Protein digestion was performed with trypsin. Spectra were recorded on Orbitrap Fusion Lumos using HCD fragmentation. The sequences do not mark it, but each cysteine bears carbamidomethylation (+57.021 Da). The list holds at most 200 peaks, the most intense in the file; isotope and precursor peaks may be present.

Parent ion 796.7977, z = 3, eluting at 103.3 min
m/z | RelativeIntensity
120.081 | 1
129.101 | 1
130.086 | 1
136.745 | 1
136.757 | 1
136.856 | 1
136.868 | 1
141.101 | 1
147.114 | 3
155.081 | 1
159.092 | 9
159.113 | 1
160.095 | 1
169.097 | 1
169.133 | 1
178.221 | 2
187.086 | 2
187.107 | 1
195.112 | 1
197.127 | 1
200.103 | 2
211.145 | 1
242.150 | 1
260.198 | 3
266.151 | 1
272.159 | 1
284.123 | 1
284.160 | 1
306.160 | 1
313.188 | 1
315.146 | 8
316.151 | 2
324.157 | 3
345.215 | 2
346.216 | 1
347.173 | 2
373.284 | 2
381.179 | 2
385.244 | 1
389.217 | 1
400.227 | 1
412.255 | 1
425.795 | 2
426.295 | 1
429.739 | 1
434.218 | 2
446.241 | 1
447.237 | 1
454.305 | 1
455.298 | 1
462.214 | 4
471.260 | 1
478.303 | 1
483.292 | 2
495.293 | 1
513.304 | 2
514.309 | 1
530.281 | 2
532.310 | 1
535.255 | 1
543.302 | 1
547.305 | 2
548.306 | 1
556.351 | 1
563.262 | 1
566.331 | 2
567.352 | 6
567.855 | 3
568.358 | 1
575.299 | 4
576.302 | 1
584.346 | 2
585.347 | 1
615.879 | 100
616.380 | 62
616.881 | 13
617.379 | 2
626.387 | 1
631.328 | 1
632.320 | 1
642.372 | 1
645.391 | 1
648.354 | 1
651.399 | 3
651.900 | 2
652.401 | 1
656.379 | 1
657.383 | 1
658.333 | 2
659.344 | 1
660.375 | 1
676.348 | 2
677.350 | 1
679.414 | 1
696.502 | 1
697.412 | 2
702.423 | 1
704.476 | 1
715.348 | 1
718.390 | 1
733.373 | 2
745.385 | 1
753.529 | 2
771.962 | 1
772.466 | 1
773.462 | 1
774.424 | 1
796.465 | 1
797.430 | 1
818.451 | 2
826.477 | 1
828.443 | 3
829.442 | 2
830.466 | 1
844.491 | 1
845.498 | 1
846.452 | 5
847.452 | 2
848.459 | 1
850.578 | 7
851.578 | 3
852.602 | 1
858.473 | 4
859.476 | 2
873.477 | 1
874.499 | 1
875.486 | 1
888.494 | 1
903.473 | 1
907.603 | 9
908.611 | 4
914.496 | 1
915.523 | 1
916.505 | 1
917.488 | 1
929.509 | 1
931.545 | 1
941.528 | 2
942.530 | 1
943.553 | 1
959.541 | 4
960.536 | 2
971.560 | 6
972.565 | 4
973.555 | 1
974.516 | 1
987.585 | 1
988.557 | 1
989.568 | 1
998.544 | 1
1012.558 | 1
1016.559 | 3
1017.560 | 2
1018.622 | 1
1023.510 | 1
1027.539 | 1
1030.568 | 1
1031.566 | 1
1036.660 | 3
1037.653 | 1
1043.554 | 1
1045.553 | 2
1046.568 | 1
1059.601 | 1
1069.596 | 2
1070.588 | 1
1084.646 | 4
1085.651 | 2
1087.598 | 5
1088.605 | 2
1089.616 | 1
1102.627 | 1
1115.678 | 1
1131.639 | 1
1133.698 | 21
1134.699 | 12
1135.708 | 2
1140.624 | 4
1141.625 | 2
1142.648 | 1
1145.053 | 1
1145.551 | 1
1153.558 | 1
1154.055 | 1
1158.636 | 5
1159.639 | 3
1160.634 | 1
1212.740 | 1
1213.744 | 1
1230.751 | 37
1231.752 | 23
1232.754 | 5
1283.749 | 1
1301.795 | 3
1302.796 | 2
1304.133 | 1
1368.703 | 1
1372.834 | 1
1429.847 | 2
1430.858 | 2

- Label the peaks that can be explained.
  120.081 (Imm-F); 129.101 (y(1)-H2O); 130.086 (y(1)-NH3); 141.101 (AP-CO internal); 147.114 (y(1)); 155.081 (GP internal); 159.092 (Imm-W); 160.095 (Imm-W iso1); 169.097 (AP internal); 195.112 (PP internal); 200.103 (GAA internal); 211.145 (PL internal); 242.150 (LGA internal); 260.198 (y(2)); 266.151 (APP internal); 272.159 (LTG internal); 284.123 (PEG internal); 313.188 (LGAA internal); 315.146 (b(3)); 316.151 (b(3) iso1); 324.157 (PPE internal); 373.284 (y(3)); 381.179 (PPEG internal); 385.244 (LTGL internal); 425.795 (y(8)++); 426.295 (y(8)++ iso1); 434.218 (a(4)); 454.305 (y(9)++); 462.214 (b(4)); 478.303 (PGPLL internal); 535.255 (PPEGPG internal); 547.305 (a(5)); 548.306 (a(5) iso1); 567.352 (y(11)++); 567.855 (y(11)++ iso1); 568.358 (y(11)++ iso2); 575.299 (b(5)); 576.302 (b(5) iso1); 615.879 (y(12)++); 616.380 (y(12)++ iso1); 616.881 (y(12)++ iso2); 617.379 (y(12)++ iso3); 648.354 (a(6)); 651.399 (y(13)++); 651.900 (y(13)++ iso1); 652.401 (y(13)++ iso2); 658.333 (b(6)-H2O); 676.348 (b(6)); 677.350 (b(6) iso1); 696.502 (y(6)); 733.373 (b(7)); 753.529 (y(7)); 771.962 (y(16)++); 772.466 (y(16)++ iso1); 828.443 (b(8)-H2O); 829.442 (b(8)-H2O iso1); 846.452 (b(8)); 847.452 (b(8) iso1); 848.459 (b(8) iso2); 850.578 (y(8)); 851.578 (y(8) iso1); 907.603 (y(9)); 908.611 (y(9) iso1); 931.545 (a(9)); 941.528 (b(9)-H2O); 942.530 (b(9)-H2O iso1); 959.541 (b(9)); 998.544 (b(10)-H2O); 1016.559 (b(10)); 1017.560 (b(10) iso1); 1018.622 (y(10)-H2O); 1059.601 (a(11)); 1069.596 (b(11)-H2O); 1087.598 (b(11)); 1088.605 (b(11) iso1); 1089.616 (b(11) iso2); 1115.678 (y(11)-H2O); 1133.698 (y(11)); 1134.699 (y(11) iso1); 1135.708 (y(11) iso2); 1140.624 (b(12)-H2O); 1141.625 (b(12)-H2O iso1); 1158.636 (b(12)); 1159.639 (b(12) iso1); 1160.634 (b(12) iso2); 1212.740 (y(12)-H2O); 1213.744 (y(12)-H2O iso1); 1230.751 (y(12)); 1231.752 (y(12) iso1); 1232.754 (y(12) iso2); 1301.795 (y(13)); 1302.796 (y(13) iso1); 1372.834 (y(14)); 1429.847 (y(15)); 1430.858 (y(15) iso1)

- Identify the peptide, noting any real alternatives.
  {"GAWFLTGLLGAAPPEGPGPLLLIK": 0.99}